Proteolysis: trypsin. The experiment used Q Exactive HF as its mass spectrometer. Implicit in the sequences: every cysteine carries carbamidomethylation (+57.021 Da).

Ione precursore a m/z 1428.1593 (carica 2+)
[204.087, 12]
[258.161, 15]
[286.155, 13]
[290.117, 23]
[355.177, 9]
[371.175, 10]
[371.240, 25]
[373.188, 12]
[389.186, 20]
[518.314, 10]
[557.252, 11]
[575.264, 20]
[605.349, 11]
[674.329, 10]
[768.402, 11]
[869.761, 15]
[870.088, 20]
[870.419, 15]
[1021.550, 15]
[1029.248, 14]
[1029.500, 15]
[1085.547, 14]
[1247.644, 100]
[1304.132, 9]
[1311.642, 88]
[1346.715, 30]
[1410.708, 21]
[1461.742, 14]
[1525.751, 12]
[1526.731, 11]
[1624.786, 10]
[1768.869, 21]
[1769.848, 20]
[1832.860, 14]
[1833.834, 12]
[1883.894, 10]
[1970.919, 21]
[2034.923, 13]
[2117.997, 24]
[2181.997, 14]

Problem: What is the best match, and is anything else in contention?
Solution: WVSMAVFSDGSYDVPEGLM[Oxidation]YSFPVR 99%

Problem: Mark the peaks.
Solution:
  258.16 a2
  286.16 b2
  290.12 int(SMA)
  355.18 b3-H2O
  371.24 y3
  373.19 b3
  389.19 int(VSMA)
  518.31 y4
  557.25 b5-H2O
  575.26 b5
  605.35 y5
  674.33 b6
  768.40 y6
  1021.55 y9-CH4SO
  1085.55 y9
  1247.64 y11-CH4SO
  1311.64 y11
  1346.72 y12-CH4SO
  1410.71 y12
  1461.74 y13-CH4SO
  1525.75 y13
  1832.86 y16
  1883.89 y17-CH4SO
  1970.92 y18-CH4SO
  2034.92 y18
  2118.00 y19-CH4SO
  2182.00 y19

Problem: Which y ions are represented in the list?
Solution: y3, y4, y5, y6, y9, y11, y12, y13, y16, y18 and y19.

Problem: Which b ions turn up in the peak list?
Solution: b2, b3, b5 and b6.